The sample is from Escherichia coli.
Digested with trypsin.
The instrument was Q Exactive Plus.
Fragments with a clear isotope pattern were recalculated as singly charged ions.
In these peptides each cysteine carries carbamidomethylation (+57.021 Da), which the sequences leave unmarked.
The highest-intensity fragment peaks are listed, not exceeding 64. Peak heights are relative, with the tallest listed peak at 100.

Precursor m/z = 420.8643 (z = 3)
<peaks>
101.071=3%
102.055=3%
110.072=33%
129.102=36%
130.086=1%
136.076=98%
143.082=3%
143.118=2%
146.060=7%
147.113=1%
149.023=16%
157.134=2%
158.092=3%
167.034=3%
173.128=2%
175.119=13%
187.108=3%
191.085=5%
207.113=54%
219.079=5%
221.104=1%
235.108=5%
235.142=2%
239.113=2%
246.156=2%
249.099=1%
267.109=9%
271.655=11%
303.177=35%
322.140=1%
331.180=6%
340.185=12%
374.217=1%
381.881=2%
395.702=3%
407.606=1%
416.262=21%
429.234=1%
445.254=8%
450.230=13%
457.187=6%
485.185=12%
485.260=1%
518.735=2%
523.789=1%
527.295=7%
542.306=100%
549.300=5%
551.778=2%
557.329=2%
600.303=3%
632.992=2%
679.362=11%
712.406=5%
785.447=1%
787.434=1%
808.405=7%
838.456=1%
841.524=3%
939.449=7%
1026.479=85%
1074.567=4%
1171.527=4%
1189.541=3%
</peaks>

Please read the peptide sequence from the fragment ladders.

The neutral mass is 1259.571 Da for the 3+ precursor at m/z 420.8643.

Stepping through the y ions from the C-terminus, beginning from water plus a proton (19.018):
y1 175.119: +156.101 = R
y2 246.156: +71.037 = A
y 445.254: +199.098 = possibly A + Q (order not shown)
y 542.306: +97.052 = P
y 679.362: +137.056 = H
y 808.405: +129.043 = E
y 939.449: +131.044 = M
y 1026.479: +87.030 = S
y 1189.541: +163.062 = Y
Step from the last y ion to MH+: 71.04 = A

In the b series, reading runs from the N-terminus and begins at a proton (1.007):
b2 235.108: +234.101 = possibly A + Y, or F + S, or H + P (order not shown)
b3 322.140: +87.032 = S

Putting the steps together: AYSMEHP[gap 199.098]AR. This is not a full sequence.

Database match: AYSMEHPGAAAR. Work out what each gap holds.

The gap of 199.098 is GAA, calculated 199.096.
Total: 1259.572 Da calculated, 1259.571 Da from the precursor.

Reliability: 99%
Fragment assignments: 542.31 [y6+]; 136.08 [imm(Y)]; 1026.48 [y10+]; 207.11 [a2+]; 110.07 [imm(H)]; 175.12 [y1+]; 485.19 [SMEH internal]; 340.19 [y7++]; 679.36 [y7+]; 271.66 [y6++]; 267.11 [EH internal]; 445.25 [y5+]; 808.41 [y8+]; 939.45 [y9+]; 235.11 [b2+]; 219.08 [SM internal]; 191.09 [SM-CO internal]; 1171.53 [y11-H2O+]; 1189.54 [y11+]; 143.08 [AA internal]; 158.09 [y1-NH3+]; 102.06 [imm(E)]; 395.70 [y8-H2O++]; 246.16 [y2+]; 239.11 [EH-CO internal]; 249.10 [EH-H2O internal]; 322.14 [b3+]